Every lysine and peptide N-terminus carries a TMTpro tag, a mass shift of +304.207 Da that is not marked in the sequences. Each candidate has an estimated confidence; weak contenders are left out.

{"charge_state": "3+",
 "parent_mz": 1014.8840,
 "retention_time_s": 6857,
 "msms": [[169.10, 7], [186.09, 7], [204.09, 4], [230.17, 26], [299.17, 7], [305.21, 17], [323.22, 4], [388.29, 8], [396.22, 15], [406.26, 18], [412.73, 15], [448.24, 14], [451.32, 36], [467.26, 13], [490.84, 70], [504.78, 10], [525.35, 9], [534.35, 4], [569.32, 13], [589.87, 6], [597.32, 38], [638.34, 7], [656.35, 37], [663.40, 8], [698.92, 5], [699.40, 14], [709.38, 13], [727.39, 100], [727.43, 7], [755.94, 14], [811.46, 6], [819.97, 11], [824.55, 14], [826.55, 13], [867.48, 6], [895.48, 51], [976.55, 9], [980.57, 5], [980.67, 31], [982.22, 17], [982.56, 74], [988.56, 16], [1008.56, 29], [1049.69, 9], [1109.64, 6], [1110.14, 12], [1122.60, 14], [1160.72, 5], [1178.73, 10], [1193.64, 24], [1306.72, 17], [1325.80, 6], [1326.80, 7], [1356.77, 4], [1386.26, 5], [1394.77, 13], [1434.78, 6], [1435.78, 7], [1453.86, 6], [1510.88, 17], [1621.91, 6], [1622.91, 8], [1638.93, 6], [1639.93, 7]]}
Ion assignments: 451.32 -> y1 | 980.67 -> y3 | 490.84 -> y3^2+ | 406.26 -> b1 | 569.32 -> b2 | 656.35 -> b3 | 727.39 -> b4 | 895.48 -> b6 | 1008.56 -> b7 | 1122.60 -> b8 | 1193.64 -> b9 | 1306.72 -> b10 | 1434.78 -> b11 | 1049.69 -> y4-H3PO4 | 525.35 -> y4-H3PO4^2+ | 1178.73 -> y5-H3PO4 | 589.87 -> y5-H3PO4^2+ | 1325.80 -> y6-H3PO4 | 663.40 -> y6-H3PO4^2+ | 698.92 -> y7-H3PO4^2+ | 1453.86 -> y8-H3PO4 | 727.43 -> y8-H3PO4^2+ | 1510.88 -> y9-H3PO4 | 755.94 -> y9-H3PO4^2+ | 1638.93 -> y10-H3PO4 | 819.97 -> y10-H3PO4^2+ | 1109.64 -> y16-H3PO4^2+ | 638.34 -> b3-H2O | 709.38 -> b4-H2O | 699.40 -> a4 | 867.48 -> a6 | 980.57 -> a7 | 982.22 -> precursor-H3PO4^3+ | 169.10 -> AP internal | 186.09 -> NA internal | 299.17 -> AIN internal | 396.22 -> PAIN internal | 467.26 -> PAINA internal | 305.21 -> whole tag | 1110.14 -> y16-H3PO4^2+ iso1 | 1326.80 -> y6-H3PO4 iso1 | 1435.78 -> b11 iso1 | 1639.93 -> y10-H3PO4 iso1
Interpretation: TYSAPAINAIQGGAFES[Phospho]PKK, probability 99%
Cleavages seen: 12 of 19
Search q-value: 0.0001
Observed mass: 3041.630 Da
Residues the ladder does not order: P5-A6, G12-S17, P18-K19

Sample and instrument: Sample conditions: fraction: 7. Digested with trypsin. Tandem mass spectra were obtained by HCD.